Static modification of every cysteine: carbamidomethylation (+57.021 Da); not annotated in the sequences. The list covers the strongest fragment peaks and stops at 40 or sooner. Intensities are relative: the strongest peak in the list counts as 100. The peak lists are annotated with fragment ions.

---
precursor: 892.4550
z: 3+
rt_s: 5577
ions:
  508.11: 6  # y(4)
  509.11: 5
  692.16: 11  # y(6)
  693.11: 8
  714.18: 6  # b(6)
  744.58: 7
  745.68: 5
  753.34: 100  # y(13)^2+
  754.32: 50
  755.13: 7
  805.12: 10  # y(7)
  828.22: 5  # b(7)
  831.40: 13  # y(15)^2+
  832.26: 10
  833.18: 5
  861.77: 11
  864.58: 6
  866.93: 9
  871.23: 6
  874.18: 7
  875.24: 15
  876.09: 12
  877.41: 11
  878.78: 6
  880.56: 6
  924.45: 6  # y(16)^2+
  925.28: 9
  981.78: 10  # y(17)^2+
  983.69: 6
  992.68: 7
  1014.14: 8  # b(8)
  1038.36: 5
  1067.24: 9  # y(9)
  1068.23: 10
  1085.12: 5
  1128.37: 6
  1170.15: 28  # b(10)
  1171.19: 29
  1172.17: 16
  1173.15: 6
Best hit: DKEDILNWGVPNNIDM[Oxidation]IALSFVR
Posterior probability: 90%
Not ruled out: none found
Modified residues: oxidation on M16
Theoretical neutral mass: 2674.3425 Da
Precursor error: +0.3 ppm
Backbone bonds with an ion: 8 of 22
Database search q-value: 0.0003
Measured neutral mass: 2674.343 Da

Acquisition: Digested with trypsin. MS/MS fragmentation: CID. Fragment m/z values are accurate only to about 0.5.